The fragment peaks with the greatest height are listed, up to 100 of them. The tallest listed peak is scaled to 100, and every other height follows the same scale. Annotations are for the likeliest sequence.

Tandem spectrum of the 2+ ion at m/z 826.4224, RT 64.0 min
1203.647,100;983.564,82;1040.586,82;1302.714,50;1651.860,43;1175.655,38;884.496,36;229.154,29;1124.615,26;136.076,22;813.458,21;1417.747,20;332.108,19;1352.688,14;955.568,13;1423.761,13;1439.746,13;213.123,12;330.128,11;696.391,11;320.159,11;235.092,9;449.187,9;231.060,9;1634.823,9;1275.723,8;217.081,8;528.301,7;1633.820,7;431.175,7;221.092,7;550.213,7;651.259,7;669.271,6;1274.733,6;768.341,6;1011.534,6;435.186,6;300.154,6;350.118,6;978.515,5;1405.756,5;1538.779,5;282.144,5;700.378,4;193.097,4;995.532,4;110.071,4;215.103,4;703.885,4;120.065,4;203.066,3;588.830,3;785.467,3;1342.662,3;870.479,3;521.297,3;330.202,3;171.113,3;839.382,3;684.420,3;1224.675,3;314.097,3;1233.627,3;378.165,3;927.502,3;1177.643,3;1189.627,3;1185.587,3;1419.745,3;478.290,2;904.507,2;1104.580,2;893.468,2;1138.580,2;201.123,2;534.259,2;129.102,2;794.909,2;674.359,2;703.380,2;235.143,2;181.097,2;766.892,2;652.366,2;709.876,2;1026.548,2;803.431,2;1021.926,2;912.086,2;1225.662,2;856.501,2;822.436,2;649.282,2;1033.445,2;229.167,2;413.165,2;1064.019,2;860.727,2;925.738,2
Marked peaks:
m/z 120.065: y1
m/z 235.092: y2
m/z 350.118: y3
m/z 449.187: y4
m/z 669.271: y6
m/z 768.341: y7
m/z 839.382: y8
m/z 1352.688: y12
m/z 171.113: b2
m/z 300.154: b3
m/z 700.378: b6
m/z 813.458: b7
m/z 884.496: b8
m/z 983.564: b9
m/z 1040.586: b10
m/z 1203.647: b11
m/z 1302.714: b12
m/z 1417.747: b13
m/z 766.892: b14++
m/z 217.081: y2-H2O
m/z 332.108: y3-H2O
m/z 431.175: y4-H2O
m/z 651.259: y6-H2O
m/z 282.144: b3-H2O
m/z 785.467: a7
m/z 856.501: a8
m/z 955.568: a9
m/z 1175.655: a11
m/z 193.097: internal GY-CO
m/z 203.066: internal DD-CO
m/z 215.103: internal VD
m/z 221.092: internal GY
m/z 231.060: internal DD
m/z 320.159: internal VGY
m/z 330.128: internal VDD
m/z 378.165: internal YVD
m/z 435.186: internal GYVD
m/z 684.420: internal PRFIAV
m/z 136.076: imm. Y
Best candidate: LGEPRFIAVGYVDDT
Reliability: very strong, 99%
Alternative assignments: n/a
Monoisotopic mass: 1650.8253 Da
Precursor error: +3.0 ppm
Bond coverage: 11 of 14
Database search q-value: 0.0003
Precursor neutral mass: 1650.830 Da
Order not fixed by the main ion series: L1-G2, P4-F6
Probable second peptide in the scan: SIVEPKDEILPTTPI [z=2] - b2 201.123, y2 229.154, y3 330.202, y5 528.301, b9 1011.534, b10 1124.615, b13 1423.761

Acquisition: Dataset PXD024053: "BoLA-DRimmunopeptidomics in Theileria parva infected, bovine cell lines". Species sampled: Bos taurus. Enzyme: none (no digestion step).